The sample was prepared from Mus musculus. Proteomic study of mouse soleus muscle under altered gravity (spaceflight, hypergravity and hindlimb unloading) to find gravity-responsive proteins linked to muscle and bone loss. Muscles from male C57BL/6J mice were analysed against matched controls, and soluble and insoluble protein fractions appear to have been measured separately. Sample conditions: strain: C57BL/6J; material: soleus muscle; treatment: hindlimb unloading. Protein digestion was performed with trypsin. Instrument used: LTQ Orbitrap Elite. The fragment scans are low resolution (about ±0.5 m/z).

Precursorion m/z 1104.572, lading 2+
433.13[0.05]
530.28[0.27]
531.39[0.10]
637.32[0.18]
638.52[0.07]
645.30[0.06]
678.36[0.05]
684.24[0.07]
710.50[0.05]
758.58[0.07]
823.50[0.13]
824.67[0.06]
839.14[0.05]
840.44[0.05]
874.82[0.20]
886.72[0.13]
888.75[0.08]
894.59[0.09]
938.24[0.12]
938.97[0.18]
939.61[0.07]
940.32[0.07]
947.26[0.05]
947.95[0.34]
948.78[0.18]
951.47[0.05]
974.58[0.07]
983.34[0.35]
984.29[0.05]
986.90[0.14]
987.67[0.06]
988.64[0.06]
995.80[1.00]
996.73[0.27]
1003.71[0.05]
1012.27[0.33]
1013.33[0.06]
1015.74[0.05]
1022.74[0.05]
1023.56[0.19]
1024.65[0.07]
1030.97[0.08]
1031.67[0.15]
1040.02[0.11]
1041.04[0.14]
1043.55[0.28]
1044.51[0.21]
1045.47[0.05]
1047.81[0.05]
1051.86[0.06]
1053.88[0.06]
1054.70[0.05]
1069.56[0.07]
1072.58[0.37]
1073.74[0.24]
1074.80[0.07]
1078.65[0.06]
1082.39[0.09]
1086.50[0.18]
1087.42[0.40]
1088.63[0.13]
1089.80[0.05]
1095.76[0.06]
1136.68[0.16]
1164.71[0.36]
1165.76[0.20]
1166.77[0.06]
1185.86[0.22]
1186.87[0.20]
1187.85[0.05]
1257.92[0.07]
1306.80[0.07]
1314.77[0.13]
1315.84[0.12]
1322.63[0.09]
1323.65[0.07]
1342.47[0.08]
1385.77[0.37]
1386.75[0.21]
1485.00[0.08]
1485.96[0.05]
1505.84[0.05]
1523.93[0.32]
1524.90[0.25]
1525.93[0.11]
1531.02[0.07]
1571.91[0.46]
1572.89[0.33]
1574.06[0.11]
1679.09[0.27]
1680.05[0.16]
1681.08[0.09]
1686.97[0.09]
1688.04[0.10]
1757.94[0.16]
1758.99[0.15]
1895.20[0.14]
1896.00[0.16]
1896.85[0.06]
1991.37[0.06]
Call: K(+57.02)KHADSVAELGEQIDNLQR [tentative]; else KK(+57.02)HADSVAELGEQIDNLQR [doubtful]; else (+57.02)-KKHADSVAELGEQIDNLQR [doubtful]
The fragments leave the site open.
Precursor neutral mass: 2207.129 Da
Peak identities (best match):
- y_4, 530.28
- y_4 isotope, 531.39
- b_5, 637.32
- b_5 isotope, 638.52
- y_5, 645.30
- y_6, 758.58
- b_7, 823.50
- b_7 isotope, 824.67
- y_7, 886.72
- b_8, 894.59
- y_17-H2O²⁺, 938.97
- y_17²⁺, 947.95
- y_18²⁺, 1012.27
- y_8, 1015.74
- b_9, 1023.56
- b_9 isotope, 1024.65
- y_9, 1072.58
- y_9 isotope, 1073.74
- precursor-H2O²⁺, 1095.76
- b_10, 1136.68
- y_10, 1185.86
- y_10 isotope, 1186.87
- y_11, 1314.77
- y_11 isotope, 1315.84
- b_12, 1322.63
- b_12 isotope, 1323.65
- y_12, 1385.77
- y_12 isotope, 1386.75
- y_13, 1485.00
- y_13 isotope, 1485.96
- y_14, 1571.91
- y_14 isotope, 1572.89
- y_15, 1686.97
- y_15 isotope, 1688.04
- y_16, 1757.94
- y_16 isotope, 1758.99